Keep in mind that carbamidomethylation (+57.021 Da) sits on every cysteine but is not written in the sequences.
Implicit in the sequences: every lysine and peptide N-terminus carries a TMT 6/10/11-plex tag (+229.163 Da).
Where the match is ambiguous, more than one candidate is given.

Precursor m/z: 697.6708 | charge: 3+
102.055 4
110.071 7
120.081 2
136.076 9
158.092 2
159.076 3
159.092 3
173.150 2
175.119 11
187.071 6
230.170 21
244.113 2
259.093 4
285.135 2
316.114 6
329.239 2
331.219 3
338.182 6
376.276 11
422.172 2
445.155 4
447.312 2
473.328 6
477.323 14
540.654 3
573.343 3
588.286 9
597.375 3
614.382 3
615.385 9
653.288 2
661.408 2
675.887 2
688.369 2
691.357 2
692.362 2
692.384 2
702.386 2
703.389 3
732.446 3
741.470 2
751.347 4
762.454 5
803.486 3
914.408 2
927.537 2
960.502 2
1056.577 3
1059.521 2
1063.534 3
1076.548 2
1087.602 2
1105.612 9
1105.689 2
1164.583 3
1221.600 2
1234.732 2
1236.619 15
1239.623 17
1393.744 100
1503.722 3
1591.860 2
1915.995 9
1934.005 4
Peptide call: ENDYYTPTGEFRVDR
Confidence: 90%
Modified residues: only the fixed ones | Formula: C89[13C]4H136N23[15N]O31 | Explained intensity: 21% | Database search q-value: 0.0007 | Protein's organism: Homo sapiens | Precursor neutral mass: 2089.991 Da
What each peak is:
  175.119 y1
  692.384 y5
  1076.548 y9
  1503.722 y12
  588.286 b3
  751.347 b4
  914.408 b5
  158.092 y1-NH3
  338.182 y5-NH3²⁺
  1059.521 y9-NH3
  331.219 a1
  102.055 immonium E
  120.081 immonium F
  136.076 immonium Y
  230.170 cleaved tag

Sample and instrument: Source species: Homo sapiens. Experimental condition: material: esophageal biopsy; multiplexed: Barrett's esophagus, paired adjacent normal and non-Barrett's control biopsies. Proteins were proteolysed with trypsin. The peptides were measured on Q Exactive HF-X. Peaks come from MaxQuant's processed lists, in which most multiply charged fragments are given as 1+.